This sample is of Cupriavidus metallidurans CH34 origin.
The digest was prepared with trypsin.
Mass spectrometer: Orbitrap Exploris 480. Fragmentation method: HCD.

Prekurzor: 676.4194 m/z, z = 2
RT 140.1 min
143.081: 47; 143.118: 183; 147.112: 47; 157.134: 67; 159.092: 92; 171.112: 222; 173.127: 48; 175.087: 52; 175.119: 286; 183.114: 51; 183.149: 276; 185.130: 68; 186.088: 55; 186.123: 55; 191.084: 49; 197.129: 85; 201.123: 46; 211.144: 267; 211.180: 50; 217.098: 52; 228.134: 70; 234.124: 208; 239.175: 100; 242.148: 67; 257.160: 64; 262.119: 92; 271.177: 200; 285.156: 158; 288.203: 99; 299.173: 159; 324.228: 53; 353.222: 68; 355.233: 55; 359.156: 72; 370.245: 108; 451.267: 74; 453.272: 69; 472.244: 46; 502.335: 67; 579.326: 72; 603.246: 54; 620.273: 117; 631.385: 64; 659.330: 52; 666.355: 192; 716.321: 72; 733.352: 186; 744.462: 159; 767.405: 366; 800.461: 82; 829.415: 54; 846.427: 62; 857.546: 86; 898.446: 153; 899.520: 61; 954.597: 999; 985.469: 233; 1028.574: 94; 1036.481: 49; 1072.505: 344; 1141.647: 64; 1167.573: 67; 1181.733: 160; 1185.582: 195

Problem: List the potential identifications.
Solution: VAGGLPLLEITLR
Est. probability: 0.99

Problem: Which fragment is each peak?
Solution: {"143.118": "a2", "171.112": "b2", "175.119": "y1", "186.088": "int(AGG)", "228.134": "b3", "257.160": "a4", "271.177": "y2-NH3", "285.156": "b4", "288.203": "y2", "299.173": "int(AGGL)", "324.228": "int(LPL)", "453.272": "int(PLLE)", "502.335": "y4", "744.462": "y6", "857.546": "y7", "954.597": "y8", "1181.733": "y11"}

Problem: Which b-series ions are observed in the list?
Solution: b2, b3 and b4.